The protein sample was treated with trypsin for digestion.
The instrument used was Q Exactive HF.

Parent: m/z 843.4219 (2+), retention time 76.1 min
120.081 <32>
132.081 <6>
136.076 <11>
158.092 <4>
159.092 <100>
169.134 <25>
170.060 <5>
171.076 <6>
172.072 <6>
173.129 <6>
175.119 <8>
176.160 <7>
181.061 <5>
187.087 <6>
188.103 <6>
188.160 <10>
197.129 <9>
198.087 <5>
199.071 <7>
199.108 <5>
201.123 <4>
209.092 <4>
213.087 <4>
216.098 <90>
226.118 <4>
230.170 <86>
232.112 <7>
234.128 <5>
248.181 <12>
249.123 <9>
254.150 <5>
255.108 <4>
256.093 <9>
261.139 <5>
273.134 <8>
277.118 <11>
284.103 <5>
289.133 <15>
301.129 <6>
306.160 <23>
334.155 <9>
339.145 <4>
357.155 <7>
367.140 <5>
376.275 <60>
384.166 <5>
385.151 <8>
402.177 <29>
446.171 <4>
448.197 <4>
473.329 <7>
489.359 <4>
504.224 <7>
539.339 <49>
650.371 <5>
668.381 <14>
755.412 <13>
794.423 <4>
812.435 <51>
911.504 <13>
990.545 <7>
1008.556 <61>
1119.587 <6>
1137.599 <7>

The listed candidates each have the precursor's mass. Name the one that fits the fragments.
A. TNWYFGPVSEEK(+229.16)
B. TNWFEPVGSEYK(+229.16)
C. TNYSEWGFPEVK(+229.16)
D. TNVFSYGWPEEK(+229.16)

B fits best.

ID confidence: 0.99
Annotated peaks: immonium F 120.08; immonium Y 136.08; immonium W 159.09; PV-CO internal 169.13; a2 188.10; PV internal 197.13; b2-H2O 198.09; b2-NH3 199.07; b2 216.10; whole tag 230.17; FE-CO internal 249.12; PVG internal 254.15; NW-CO internal 273.13; FE internal 277.12; NW internal 301.13; WF-CO internal 306.16; WF internal 334.16; y1 376.28; b3-H2O 384.17; b3-NH3 385.15; b3 402.18; NWF internal 448.20; y2 539.34; y3-H2O 650.37; y3 668.38; y4 755.41; y5-H2O 794.42; y5 812.44; y6 911.50; y7-H2O 990.55; y7 1008.56; y8-H2O 1119.59; y8 1137.60